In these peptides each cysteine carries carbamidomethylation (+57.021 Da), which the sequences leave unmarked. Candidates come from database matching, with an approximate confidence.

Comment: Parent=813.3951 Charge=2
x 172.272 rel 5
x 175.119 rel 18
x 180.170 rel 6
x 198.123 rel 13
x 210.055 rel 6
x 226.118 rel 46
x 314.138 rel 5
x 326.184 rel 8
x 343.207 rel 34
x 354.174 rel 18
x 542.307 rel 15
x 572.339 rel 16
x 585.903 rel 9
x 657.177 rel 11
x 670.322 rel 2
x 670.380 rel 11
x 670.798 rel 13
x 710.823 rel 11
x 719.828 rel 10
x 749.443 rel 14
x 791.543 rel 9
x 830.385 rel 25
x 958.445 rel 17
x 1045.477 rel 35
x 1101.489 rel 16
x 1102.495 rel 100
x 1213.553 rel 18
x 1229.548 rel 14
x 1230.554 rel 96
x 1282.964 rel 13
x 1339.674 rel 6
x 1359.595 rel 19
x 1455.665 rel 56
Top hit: VAPQQGSQCQAQPAR
Conf.: 99%
PTMs: only the fixed ones
Chemical formula: C65H108N24O23S
Calculated mass: 1624.7740 Da
Error: +1.0 ppm
Backbone bonds with an ion: 9 of 14
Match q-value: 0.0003
Observed mass: 1624.776 Da
Order not fixed by the main ion series: V1-A2, P3-Q4, C9-Q10, A11-Q12, P13-A14
Annotated peaks: 1102.495 (y10), 1230.554 (y11), 1455.665 (y13), 226.118 (PQ internal), 1045.477 (y9), 343.207 (y3), 830.385 (y7), 354.174 (PQQ internal), 175.119 (y1), 958.445 (y8), 542.307 (y5), 670.798 (y12-H2O²⁺), 198.123 (PQ-CO internal), 719.828 (y13-NH3²⁺), 326.184 (y3-NH3)

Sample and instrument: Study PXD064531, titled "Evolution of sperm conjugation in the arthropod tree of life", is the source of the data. Conditions of this sample: organism: Cuerna striata; material: spermatostyles (pooled from several males); extract: SDS-PAGE gel slice, in-gel tryptic digest; fraction: gel slice 3. Proteins were subjected to digestion with trypsin. Spectra from Orbitrap Fusion Lumos.